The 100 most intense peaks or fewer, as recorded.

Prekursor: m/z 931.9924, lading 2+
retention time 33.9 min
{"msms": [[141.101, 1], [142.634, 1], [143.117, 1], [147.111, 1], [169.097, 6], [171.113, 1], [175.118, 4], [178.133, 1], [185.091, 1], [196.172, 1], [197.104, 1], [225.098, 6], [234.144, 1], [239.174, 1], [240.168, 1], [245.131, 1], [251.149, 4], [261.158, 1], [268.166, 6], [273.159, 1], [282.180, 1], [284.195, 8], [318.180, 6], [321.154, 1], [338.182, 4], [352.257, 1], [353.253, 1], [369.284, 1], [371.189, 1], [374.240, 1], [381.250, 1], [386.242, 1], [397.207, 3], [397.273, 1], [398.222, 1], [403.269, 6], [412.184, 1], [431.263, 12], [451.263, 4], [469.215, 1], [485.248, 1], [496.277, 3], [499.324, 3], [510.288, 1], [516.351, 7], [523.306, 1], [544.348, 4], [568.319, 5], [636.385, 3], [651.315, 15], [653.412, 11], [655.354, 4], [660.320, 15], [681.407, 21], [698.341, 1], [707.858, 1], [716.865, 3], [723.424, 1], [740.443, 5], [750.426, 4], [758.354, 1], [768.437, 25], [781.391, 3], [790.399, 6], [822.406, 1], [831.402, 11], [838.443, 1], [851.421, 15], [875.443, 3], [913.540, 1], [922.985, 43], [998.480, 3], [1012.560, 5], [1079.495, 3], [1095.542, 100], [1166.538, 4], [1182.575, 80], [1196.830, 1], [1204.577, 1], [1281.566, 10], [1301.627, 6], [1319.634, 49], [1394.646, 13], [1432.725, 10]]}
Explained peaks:
- 143.12: a2
- 171.11: b2
- 175.12: y1
- 185.09: int. SP
- 197.10: int. HS-CO
- 225.10: int. HS
- 251.15: int. LH
- 261.16: int. IF
- 284.20: b3
- 318.18: int. GIF
- 321.15: y2-NH3
- 338.18: y2
- 374.24: int. IFL
- 403.27: a4
- 431.26: b4
- 451.26: y3
- 469.22: int. HSPF
- 485.25: int. FLHS
- 516.35: a5
- 544.35: b5
- 651.32: y11-H2O++
- 653.41: a6
- 660.32: y11++
- 681.41: b6
- 707.86: y12-H2O++
- 716.87: y12++
- 740.44: a7
- 750.43: b7-H2O
- 768.44: b7
- 781.39: y13-H2O++
- 790.40: y13++
- 851.42: y7
- 875.44: y15++
- 922.99: prec-H2O++
- 998.48: y8
- 1012.56: b9
- 1095.54: y9
- 1182.58: y10
- 1301.63: y11-H2O
- 1319.63: y11
- 1432.73: y12
Best match: LGIFLHSPFPSSEIYR, probability 99%
Mods: none | Elemental formula: C89H131N21O23 | Theoretical neutral mass: 1861.9727 Da | Backbone bonds with an ion: 12 of 15 | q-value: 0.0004 | Neutral mass: 1861.970 Da | Residues whose order the peaks leave open: P10-E13

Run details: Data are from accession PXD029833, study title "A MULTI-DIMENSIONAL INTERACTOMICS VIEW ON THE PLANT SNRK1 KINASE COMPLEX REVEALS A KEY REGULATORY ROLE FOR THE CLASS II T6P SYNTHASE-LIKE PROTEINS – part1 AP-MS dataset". The sample derives from Arabidopsis thaliana. Peptides were produced with trypsin as the protease.